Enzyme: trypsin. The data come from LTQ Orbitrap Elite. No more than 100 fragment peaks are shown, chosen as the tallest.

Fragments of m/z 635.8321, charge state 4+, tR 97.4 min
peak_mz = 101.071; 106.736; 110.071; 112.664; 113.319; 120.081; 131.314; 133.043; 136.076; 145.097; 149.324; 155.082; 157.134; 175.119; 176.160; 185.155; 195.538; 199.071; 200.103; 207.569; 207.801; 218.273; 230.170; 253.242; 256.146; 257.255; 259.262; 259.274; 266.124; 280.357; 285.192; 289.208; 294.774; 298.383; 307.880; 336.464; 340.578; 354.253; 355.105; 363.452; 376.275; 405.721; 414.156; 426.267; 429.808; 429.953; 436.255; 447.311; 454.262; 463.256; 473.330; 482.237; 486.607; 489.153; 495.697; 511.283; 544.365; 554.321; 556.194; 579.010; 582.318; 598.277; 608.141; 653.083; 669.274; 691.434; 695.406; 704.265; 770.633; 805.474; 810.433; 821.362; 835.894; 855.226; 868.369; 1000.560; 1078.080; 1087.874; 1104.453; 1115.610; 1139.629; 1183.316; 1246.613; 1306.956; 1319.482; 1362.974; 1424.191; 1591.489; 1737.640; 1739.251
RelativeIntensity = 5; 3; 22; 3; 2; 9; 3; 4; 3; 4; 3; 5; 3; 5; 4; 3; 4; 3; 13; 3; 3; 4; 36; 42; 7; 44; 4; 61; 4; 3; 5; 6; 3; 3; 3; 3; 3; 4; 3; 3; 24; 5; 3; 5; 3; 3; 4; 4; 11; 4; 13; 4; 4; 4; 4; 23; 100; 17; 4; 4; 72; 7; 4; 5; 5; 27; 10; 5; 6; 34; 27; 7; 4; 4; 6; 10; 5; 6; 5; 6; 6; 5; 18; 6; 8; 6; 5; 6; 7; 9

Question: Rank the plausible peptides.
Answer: (tmt)-SHGALDTAGAAIC(cam)SGHNFPAK(tmt), 0.99

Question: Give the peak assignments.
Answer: 110.071 = imm. H, 120.081 = imm. F, 133.043 = imm. C(cam), 200.103 = internal AGA, 230.170 = cleaved tag, 256.146 = b3 2+, 266.124 = internal HGA, 289.208 = a1, 376.275 = y1, 405.721 = b6 2+, 426.267 = a2, 436.255 = b2-H2O, 447.311 = y2, 454.262 = b2, 463.256 = y6-NH3 2+, 511.283 = b3, 544.365 = y3, 554.321 = a4, 582.318 = b4, 691.434 = y4, 695.406 = b5, 805.474 = y5, 810.433 = b6, 1246.613 = y9

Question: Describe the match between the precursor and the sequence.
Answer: The mass error is -0.6 ppm, as the calculated m/z is 635.8325.

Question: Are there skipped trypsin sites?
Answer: Missed cleavages: none.

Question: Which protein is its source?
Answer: Histone H2A (MGAL_10B002524, A0A8B6DIA6), residues 249 to 269.

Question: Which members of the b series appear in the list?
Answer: b2, b3, b4, b5 and b6.